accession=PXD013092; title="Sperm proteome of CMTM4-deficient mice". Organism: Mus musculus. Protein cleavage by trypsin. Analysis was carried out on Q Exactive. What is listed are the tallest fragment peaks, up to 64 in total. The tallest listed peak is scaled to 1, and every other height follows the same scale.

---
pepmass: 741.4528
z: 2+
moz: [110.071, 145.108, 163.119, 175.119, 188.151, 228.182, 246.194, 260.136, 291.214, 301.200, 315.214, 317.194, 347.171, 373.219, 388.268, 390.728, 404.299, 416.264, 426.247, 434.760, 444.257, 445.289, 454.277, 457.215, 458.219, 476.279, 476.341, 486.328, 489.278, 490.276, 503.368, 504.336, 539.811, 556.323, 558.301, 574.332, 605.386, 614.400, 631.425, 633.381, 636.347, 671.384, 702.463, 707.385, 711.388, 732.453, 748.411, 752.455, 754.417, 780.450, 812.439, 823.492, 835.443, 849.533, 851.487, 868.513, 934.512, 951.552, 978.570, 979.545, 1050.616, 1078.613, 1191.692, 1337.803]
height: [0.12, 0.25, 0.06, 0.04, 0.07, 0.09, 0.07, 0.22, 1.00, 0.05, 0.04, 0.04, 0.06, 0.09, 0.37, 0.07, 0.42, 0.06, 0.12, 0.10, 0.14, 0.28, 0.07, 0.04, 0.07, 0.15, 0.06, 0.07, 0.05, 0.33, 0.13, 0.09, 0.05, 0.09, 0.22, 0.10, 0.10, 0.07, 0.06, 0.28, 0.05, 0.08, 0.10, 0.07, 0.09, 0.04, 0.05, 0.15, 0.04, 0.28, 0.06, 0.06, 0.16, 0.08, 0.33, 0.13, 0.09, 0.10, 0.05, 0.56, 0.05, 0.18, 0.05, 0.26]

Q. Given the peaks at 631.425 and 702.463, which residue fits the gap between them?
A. The gap comes to 71.038. The residue that fits is alanine (A), residue mass 71.037.

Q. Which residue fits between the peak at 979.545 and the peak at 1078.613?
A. The gap equals 99.068 and corresponds to valine (V), which has a residue mass of 99.068.

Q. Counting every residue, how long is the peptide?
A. Its length is 9 residues.

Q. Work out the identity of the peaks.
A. 291.21 y1 +K(+144.10), 404.30 y2 +I, 503.37 y3 +V, 631.43 y4 +Q, 702.46 y5 +A, 849.53 y6 +F, 978.57 y7 +E, 504.34 b2 +(+144.10)-SK(+144.10), 633.38 b3 +E, 780.45 b4 +F, 390.73 b4^2+, 851.49 b5 +A, 426.25 b5^2+, 979.55 b6 +Q, 490.28 b6^2+, 1078.61 b7 +V, 539.81 b7^2+, 1191.69 b8 +I, 614.40 y4-17, 486.33 b2-18, 476.34 a2, 605.39 a3, 752.46 a4, 823.49 a5, 951.55 a6, 1050.62 a7, 732.45 parent-18^2+, 347.17 internal FAQ, 145.11 tag ion

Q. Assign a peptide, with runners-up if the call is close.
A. (+144.10)-SK(+144.10)EFAQVIK(+144.10) (near certain, 99%)

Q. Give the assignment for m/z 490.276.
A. m/z 490.276 is b6^2+: the first 6 residues (SKEFAQ), charge 2+.

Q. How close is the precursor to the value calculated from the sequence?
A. Calculated m/z 741.4562 implies an error of -4.6 ppm.

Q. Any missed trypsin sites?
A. After K2; 1 in total.

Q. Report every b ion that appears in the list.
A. b2, b3, b4, b5, b6, b7 and b8.